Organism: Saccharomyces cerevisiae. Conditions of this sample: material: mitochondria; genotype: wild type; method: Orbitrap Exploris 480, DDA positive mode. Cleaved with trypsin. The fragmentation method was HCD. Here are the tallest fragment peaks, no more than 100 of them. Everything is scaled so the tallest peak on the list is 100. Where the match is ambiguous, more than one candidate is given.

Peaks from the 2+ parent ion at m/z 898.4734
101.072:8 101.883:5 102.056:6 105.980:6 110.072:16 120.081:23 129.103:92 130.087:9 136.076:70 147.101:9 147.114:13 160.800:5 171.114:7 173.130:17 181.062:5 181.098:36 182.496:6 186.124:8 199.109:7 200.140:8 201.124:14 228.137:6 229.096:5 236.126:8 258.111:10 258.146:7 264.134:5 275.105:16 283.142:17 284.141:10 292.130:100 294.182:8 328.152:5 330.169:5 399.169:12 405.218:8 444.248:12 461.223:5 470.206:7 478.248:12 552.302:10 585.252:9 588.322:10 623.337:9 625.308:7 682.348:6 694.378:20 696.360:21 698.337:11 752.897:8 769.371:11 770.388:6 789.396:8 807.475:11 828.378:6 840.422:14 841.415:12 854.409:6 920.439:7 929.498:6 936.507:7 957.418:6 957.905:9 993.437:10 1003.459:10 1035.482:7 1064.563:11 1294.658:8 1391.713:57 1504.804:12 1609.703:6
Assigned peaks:
101.072 → Q immonium
102.056 → E immonium
129.103 → y1-H2O
130.087 → y1-NH3
136.076 → Y immonium
147.114 → y1
171.114 → internal-PT-CO
181.098 → internal-PT-H2O
199.109 → internal-PT
258.111 → internal-EQ
258.146 → y2-H2O
264.134 → a2
275.105 → b2-NH3
292.130 → b2
328.152 → internal-PTE
405.218 → b3
552.302 → y4
585.252 → internal-PTEQE
623.337 → y5
694.378 → y6
696.360 → y12^2
698.337 → internal-PTEQEI
752.897 → y13^2
807.475 → y7
936.507 → y8
1064.563 → y9
1294.658 → y11
1391.713 → y12
1504.804 → y13
Top candidate: YQLPTEQEIAAYIEK
ID confidence: 90%
PTMs: none
Elemental formula: C82H126N18O27
Monoisotopic mass: 1794.9040 Da
Backbone bonds with an ion: 10 of 14
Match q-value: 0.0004
From protein: Small ribosomal subunit protein mS47 (EHD3, P28817)
Position in protein: 432-446
Species: Saccharomyces cerevisiae
Measured neutral mass: 1794.932 Da
Order taken from the database: Y1-Q2, T5-E6, Y12-E14